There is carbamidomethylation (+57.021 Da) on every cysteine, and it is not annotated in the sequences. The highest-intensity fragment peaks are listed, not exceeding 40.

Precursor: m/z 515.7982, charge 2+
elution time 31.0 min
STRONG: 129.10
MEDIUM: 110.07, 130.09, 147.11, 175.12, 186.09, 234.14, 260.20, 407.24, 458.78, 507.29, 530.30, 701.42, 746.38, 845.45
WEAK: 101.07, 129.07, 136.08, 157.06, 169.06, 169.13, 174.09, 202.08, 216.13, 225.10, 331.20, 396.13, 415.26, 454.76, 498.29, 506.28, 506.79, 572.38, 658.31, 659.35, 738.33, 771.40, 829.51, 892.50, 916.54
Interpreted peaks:
y1 +K 147.11
y2 +L 260.20
y5 +QAL 572.38
y6 +E 701.42
y7 +K 829.51
y7^2+ 415.26
y8 +S 916.54
y8^2+ 458.78
b2 +NS 202.08
b6 658.31
b7 +L 771.40
y1-H2O 129.10
y1-NH3 130.09
a2 174.09
prec-H2O^2+ 506.79
prec-NH3^2+ 507.29
imm(Q) 101.07
Suggested sequence: NSKEQALLK
ID confidence: very strong, 99%
Runners-up: -
Modifications: none
Formula: C44H79N13O15
Theoretical neutral mass: 1029.5819 Da
Precursor mass error: -0.0 ppm
From protein: Xaa-Pro aminopeptidase 2 (Xpnpep2, B1AVD1)
Residues: 358-366
Protein's organism: Mus musculus
Precursor neutral mass: 1029.582 Da

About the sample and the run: Sample species: Mus musculus. Recorded for this sample: genotype: wild type; material: intestine; extract: integral membrane fraction (carbonate-extracted); time: adult. Enzyme used for proteolysis: trypsin.